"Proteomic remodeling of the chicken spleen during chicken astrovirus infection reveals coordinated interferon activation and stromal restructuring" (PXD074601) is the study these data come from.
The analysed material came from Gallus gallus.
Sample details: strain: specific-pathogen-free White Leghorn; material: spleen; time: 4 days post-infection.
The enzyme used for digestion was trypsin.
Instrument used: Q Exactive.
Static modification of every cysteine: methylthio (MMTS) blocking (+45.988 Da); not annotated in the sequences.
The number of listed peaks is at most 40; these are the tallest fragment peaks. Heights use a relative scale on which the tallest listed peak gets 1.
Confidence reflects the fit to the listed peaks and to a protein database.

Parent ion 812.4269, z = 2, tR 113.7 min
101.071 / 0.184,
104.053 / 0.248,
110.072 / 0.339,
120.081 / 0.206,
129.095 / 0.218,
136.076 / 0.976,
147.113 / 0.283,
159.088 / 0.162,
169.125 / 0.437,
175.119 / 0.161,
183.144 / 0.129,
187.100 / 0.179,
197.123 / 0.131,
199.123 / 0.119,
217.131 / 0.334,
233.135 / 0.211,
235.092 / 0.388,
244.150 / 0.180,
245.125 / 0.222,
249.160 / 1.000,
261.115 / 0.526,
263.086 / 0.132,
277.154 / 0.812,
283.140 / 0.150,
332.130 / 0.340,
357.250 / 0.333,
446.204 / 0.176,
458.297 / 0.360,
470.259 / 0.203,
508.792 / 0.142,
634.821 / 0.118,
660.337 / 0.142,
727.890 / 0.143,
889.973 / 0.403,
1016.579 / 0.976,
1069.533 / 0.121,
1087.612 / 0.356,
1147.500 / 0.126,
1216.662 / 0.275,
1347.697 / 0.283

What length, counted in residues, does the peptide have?
Its length is 14 residues.

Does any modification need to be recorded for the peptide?
None.

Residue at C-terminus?
K, that is, lysine.

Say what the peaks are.
147.11 is y1 +K; 357.25 is y3 +PI; 458.30 is y4 +T; 1016.58 is y9; 508.79 is y9++; 1087.61 is y10 +A; 1216.66 is y11 +E; 1347.70 is y12 +M; 277.15 is b2 +YL; 249.16 is a2; 283.14 is internal-PAN; 332.13 is internal-MEA; 446.20 is internal-PANY; 660.34 is internal-PANYIT; 104.05 is immonium M; 136.08 is immonium Y

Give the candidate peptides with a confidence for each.
1. YLMEAPANYITPIK (99%)

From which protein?
Cytosol aminopeptidase (LAP3, A0A8V0YG48), residues 227 to 240 (other genes whose proteins hold it: 1).

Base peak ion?
Ion a2 is the peak at m/z 249.160: the first 2 residues (YL), charge 1+, minus CO.

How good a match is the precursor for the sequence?
theoretical_mz=812.4262; error=+0.9 ppm.

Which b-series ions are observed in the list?
b2.